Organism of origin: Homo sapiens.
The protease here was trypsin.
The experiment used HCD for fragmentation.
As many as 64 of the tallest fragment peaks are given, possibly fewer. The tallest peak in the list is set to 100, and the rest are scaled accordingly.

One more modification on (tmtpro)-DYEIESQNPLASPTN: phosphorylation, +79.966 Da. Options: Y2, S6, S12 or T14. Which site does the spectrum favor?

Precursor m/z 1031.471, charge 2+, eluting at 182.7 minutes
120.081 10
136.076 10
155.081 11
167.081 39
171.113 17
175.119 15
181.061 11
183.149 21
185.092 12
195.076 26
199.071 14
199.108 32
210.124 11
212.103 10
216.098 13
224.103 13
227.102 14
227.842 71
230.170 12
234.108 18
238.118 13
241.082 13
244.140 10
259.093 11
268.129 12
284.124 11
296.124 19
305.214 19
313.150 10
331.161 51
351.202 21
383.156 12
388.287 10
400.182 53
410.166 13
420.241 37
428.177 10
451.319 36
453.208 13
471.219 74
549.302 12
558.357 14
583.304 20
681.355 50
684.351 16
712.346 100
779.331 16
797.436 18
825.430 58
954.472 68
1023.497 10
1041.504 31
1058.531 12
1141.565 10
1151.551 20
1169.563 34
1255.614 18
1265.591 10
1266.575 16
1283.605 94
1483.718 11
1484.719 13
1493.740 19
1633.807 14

A fit to y2 at 234.108 and y3 at 331.161 is obtained with S12 and not with T14. Agreement with b6 at 1041.504, b7 at 1169.563 and b8 at 1283.605 is found for S12 but not for S6. Putting the modification on S12 matches b3 at 712.346, b5 at 954.472 and b8 at 1283.605; putting it on Y2 does not. Localized to S12: (tmtpro)-DYEIESQNPLAS(ph)PTN.

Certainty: almost certain, 99%
Fragment annotation:
ion	m/z
b3	712.346
b8	1283.605
y5-H3PO4	471.219
b5	954.472
b4	825.430
y4-H3PO4	400.182
y3	331.161
y7-H3PO4	681.355
b1	420.241
b7	1169.563
internal PT	199.108
b6	1041.504
b7-H2O	1151.551
b2	583.304
cleaved tag	305.214
b10	1493.740
a4	797.436
a8	1255.614
y2	234.108
internal PT-CO	171.113
b8-NH3	1266.575
a3	684.351
y7	779.331
b12-H3PO4	1633.807
y2-H2O	216.098
a7	1141.565
b8-H2O	1265.591
b6-H2O	1023.497
internal NP	212.103
immonium Y	136.076
y3-H2O	313.150